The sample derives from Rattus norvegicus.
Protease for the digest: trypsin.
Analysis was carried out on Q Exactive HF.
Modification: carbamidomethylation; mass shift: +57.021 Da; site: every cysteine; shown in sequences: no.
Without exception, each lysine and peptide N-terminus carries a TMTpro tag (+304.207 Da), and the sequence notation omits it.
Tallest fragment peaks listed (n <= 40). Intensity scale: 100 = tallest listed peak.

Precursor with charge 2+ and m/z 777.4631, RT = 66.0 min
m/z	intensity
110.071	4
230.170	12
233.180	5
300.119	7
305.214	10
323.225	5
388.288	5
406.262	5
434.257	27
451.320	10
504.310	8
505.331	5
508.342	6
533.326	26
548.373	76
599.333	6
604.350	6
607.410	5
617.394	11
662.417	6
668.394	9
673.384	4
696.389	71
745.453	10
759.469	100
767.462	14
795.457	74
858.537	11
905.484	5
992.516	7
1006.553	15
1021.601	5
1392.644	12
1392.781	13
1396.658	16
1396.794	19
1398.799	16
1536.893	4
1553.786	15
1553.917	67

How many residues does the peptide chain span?
Its length is 8 residues.

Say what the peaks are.
759.469,y4
548.373,y2
795.457,b4
696.389,b3
1553.917,precursor
434.257,b1
533.326,b2
1006.553,b6
767.462,a4
858.537,y5
451.320,y1
305.214,whole tag
668.394,a3
662.417,y3
1021.601,y6
406.262,a1
505.331,a2

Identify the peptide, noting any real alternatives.
- EVYVPNPK: 99%

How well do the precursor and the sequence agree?
m/z (calc) = 777.4628; error = +0.4 ppm.

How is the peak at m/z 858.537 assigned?
Ion: y5. m/z: 858.537. Corresponds to the last 5 residues (VPNPK), charge 1+.

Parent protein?
Large ribosomal subunit protein bL27m (Mrpl27, A6HI62), residues 102 to 109.